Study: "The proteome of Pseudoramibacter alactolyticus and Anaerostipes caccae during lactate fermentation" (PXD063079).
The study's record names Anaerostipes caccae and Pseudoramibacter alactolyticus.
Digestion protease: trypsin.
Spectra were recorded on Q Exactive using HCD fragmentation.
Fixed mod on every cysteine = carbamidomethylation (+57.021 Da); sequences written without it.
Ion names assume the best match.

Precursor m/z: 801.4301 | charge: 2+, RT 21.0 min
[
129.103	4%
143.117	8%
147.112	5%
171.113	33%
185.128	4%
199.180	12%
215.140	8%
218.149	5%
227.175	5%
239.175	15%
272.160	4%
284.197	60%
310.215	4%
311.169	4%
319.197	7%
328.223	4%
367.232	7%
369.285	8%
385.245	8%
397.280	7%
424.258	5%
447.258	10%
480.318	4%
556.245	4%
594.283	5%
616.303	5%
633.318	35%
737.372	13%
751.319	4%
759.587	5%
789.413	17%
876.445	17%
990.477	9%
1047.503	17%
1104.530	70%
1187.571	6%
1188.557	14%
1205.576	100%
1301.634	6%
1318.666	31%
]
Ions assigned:
129.103  y1-18
143.117  a2
147.112  y1
171.113  b2
185.128  int AI
199.180  int II-28
215.140  int IT
218.149  y2
227.175  int II
272.160  int ITG
284.197  b3
310.215  int IIT-18
319.197  y3
328.223  int IIT
369.285  a4
385.245  int IITG
397.280  b4
447.258  y4
480.318  b5-18
594.283  y13-18^2
616.303  y6-17
633.318  y6
789.413  y8
876.445  y9
990.477  y10
1047.503  y11
1104.530  y12
1187.571  y13-18
1188.557  y13-17
1205.576  y13
1301.634  y14-17
1318.666  y14
Peptide call: VAIITGGNSGVGEQTAK
Conf.: near certain, 99%
Chemical formula: C67H116N20O25; Calculated mass: 1600.8420 Da; Intensity explained: 90%; Bonds covered: 13 of 16; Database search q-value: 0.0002; Source protein: Oxidoreductase, short chain dehydrogenase/reductase family protein (ANACAC_00898, B0MBV8); Measured neutral mass: 1600.846 Da; Order not fixed by the main ion series: V1-A2, G10-V11, G12-E13